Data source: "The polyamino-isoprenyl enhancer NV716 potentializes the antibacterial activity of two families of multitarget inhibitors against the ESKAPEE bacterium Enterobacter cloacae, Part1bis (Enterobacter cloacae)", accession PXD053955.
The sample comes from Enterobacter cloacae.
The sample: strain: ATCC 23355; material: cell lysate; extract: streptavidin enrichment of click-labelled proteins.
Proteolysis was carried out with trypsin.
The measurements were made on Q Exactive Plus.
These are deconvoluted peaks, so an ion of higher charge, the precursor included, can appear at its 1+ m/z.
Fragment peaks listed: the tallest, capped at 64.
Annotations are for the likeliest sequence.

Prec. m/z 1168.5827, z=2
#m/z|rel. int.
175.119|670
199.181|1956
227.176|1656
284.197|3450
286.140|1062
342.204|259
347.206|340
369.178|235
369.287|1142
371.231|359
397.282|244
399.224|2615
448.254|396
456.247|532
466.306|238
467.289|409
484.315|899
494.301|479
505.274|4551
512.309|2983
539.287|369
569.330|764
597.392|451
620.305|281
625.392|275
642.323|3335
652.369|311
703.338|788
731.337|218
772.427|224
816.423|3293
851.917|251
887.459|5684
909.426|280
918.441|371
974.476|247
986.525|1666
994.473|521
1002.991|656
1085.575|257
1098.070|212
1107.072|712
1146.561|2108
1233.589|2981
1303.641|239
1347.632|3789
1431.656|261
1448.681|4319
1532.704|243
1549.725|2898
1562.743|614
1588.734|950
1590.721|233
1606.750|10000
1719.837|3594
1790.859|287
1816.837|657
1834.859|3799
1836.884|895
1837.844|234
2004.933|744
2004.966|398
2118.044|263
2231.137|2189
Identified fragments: no ion series assigned
Proposed peptides: no reliable match
Observed mass: 2335.151 Da